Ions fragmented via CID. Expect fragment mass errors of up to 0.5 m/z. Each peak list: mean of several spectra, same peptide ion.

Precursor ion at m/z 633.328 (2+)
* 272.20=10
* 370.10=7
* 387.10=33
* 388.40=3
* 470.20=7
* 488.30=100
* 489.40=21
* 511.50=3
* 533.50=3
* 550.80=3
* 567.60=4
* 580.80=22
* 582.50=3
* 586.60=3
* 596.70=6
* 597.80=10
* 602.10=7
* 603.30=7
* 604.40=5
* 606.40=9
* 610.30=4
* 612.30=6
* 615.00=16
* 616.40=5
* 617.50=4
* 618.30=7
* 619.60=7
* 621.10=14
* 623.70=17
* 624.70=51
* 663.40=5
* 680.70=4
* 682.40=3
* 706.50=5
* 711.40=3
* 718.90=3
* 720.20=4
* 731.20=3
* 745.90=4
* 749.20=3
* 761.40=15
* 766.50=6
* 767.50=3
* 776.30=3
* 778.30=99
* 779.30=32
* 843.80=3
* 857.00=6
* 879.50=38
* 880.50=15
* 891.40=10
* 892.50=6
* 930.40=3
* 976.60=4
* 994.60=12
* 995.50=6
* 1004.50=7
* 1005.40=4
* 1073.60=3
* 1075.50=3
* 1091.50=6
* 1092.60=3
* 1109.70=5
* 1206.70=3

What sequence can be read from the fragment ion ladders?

The precursor sits at m/z 633.328 with charge 2+, so the neutral mass is 1264.641 Da.

y ions, from the C-terminus, starting at water plus a proton (19.018):
y? 488.30: +469.28 = a gap (residues unknown)
y? 766.50: +278.20 = possibly D + Y, or F + M, or M + M(+15.99) (order not shown)
y? 879.50: +113.00 = L/I
y? 994.60: +115.10 = D
MH+ exceeds the last y ion by 271.05, corresponding to possibly D + R (order not shown)

b ladder as read from the N-terminus, with a proton (1.007) as the base:
b2 272.20: +271.19 = possibly D + R (order not shown)
b3 387.10: +114.90 = D
b5 663.40: +276.30 = possibly E + F, or E + M(+15.99), or L/I + Y (order not shown)
b6 778.30: +114.90 = D
b7 891.40: +113.10 = L/I
b8 1004.50: +113.10 = L/I
The gap from the last b ion to the whole peptide (MH+, less water) is 243.14, which corresponds to possibly D + K/Q, or E + N, or G + W, or R + S (order not shown)

Given the precursor mass, the b ion at 663.40 and the y ion at 766.50 break bonds that are 163.24 apart: Y

From these steps alone: <271.19>DLYDLL<243.14>. L = Leu or Ile.

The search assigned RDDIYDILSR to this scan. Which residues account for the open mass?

271.19: RD, 271.128 by calculation
243.14: SR, 243.133 by calculation
Calculated mass 1264.641 Da; observed 1264.641 Da.

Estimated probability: 0.99
Assigned peaks:
* 488.30 = y_4
* 766.50 = y_6
* 879.50 = y_7
* 994.60 = y_8
* 272.20 = b_2
* 387.10 = b_3
* 663.40 = b_5
* 778.30 = b_6
* 891.40 = b_7
* 1004.50 = b_8
* 470.20 = y_4-H2O
* 370.10 = b_3-NH3
* 761.40 = b_6-NH3
* 1073.60 = b_9-H2O
* 624.70 = prec-H2O++
* 489.40 = y_4 isotope
* 767.50 = y_6 isotope
* 779.30 = b_6 isotope
* 880.50 = y_7 isotope
* 892.50 = b_7 isotope
* 995.50 = y_8 isotope
* 1005.40 = b_8 isotope